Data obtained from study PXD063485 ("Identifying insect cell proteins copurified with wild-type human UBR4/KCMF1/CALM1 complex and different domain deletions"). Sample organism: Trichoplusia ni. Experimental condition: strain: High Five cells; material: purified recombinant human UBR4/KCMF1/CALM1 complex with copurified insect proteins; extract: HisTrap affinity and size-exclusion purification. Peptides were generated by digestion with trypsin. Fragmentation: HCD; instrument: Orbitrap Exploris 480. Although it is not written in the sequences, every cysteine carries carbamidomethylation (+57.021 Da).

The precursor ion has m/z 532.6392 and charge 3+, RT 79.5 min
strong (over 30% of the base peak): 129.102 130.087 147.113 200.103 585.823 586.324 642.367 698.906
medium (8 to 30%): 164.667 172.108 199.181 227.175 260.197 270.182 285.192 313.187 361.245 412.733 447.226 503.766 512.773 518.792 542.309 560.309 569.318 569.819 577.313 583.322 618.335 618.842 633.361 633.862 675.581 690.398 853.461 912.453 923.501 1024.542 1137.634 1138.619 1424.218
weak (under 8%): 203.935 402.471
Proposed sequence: [+43.0058]-GVILSHRNMLATLK
Confidence: probable
Other contenders: none
Elemental formula: C69H122N22O19S; Monoisotopic mass: 1594.8977 Da; Cleavages seen: 7 of 13; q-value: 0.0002; Protein: long-chain-fatty-acid--CoA ligase (LOC113493061, A0A7E5VEC6); Residues: 300-313; Observed mass: 1594.896 Da
Explained peaks: y1-H2O 129.102, y1-NH3 130.087, y1 147.113, a2 172.108, IL-CO internal 199.181, b2 200.103, IL internal 227.175, y2 260.197, a3 285.192, b3 313.187, y3 361.245, y9^2+ 542.309, y10-NH3^2+ 577.313, y10^2+ 585.823, y10^2+ iso1 586.324, b11^2+ 618.335, b11^2+ iso1 618.842, y11-H2O^2+ 633.361, y11-H2O^2+ iso1 633.862, y11^2+ 642.367, y12-NH3^2+ 690.398, y12^2+ 698.906